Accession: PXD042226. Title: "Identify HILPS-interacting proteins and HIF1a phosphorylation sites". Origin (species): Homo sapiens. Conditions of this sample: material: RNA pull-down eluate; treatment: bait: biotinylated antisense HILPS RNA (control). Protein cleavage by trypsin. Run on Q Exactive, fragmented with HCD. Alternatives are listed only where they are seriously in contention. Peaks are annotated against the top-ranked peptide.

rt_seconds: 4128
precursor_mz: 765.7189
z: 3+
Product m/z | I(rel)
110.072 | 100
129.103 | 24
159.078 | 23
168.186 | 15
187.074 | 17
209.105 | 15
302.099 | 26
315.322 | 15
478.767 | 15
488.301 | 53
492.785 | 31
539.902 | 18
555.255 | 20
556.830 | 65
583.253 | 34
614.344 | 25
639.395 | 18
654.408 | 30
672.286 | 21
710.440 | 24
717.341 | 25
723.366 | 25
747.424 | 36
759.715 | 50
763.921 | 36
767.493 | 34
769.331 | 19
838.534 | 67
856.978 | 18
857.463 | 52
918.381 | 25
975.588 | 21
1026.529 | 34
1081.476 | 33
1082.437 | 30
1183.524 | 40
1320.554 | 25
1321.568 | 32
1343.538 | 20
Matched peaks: immonium H 110.072 | y(7) 838.534 | y(9)++ 556.830 | y(8)++ 488.301 | p-H2O+++ 759.715 | b(11) 1183.524 | y(13)++ 763.921 | y(17)++ 1026.529 | y(6) 767.493 | b(6) 583.253 | b(12) isotope 1321.568 | y(5) 654.408 | b(12) 1320.554 | y(10)++ 614.344 | y(1)-H2O 129.103 | y(8) 975.588 | a(6) 555.255 | b(7) 769.331 | internal HA 209.105
Call: SGVSDHWALDDHHALHLTRK - 0.90
Error: +1.9 ppm
Intensity explained: 60%
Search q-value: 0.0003
Source protein: Methylcrotonoyl-CoA carboxylase beta chain, mitochondrial (MCCC2, Q9HCC0)
Protein positions: 270-289
Precursor neutral mass: 2294.135 Da